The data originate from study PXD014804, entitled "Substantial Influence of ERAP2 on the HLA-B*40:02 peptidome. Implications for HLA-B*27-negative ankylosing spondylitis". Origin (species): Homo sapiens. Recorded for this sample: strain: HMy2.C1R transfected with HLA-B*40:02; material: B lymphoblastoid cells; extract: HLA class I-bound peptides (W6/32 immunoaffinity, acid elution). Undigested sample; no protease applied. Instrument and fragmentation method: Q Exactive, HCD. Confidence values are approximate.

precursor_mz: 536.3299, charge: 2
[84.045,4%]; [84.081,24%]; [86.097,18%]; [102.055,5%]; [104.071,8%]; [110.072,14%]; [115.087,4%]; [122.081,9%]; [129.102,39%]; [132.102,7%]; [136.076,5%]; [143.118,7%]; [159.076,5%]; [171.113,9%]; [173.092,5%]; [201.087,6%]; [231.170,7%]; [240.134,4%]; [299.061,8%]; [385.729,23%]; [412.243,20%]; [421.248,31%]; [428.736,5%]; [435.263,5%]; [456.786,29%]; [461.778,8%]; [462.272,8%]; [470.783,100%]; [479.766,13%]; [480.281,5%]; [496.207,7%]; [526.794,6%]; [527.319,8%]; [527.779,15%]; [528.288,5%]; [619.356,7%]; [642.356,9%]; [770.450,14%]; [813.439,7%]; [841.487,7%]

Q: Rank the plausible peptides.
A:
  REEKVKAVL: 99%

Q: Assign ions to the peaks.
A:
* 84.045 = immonium E-18
* 84.081 = immonium K-17
* 86.097 = immonium L/I
* 102.055 = immonium E
* 132.102 = y1
* 143.118 = internal AV-28
* 171.113 = internal AV
* 231.170 = y2
* 385.729 = b6^2
* 412.243 = b7-18^2
* 421.248 = b7^2
* 461.778 = b8-18^2
* 462.272 = b8-17^2
* 470.783 = b8^2
* 527.319 = precursor-18^2
* 642.356 = b5
* 770.450 = b6
* 841.487 = b7

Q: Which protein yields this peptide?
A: Dynein axonemal heavy chain 17 (DNAH17, Q9UFH2), residues 4193 to 4201.

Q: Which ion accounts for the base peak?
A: Identity of m/z 470.783: b8^2 - the first 8 residues (REEKVKAV), charge 2+.

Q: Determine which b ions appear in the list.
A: b5, b6, b7 and b8.

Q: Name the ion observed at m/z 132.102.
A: Ion y1 is the peak at m/z 132.102: the last residue (L), charge 1+.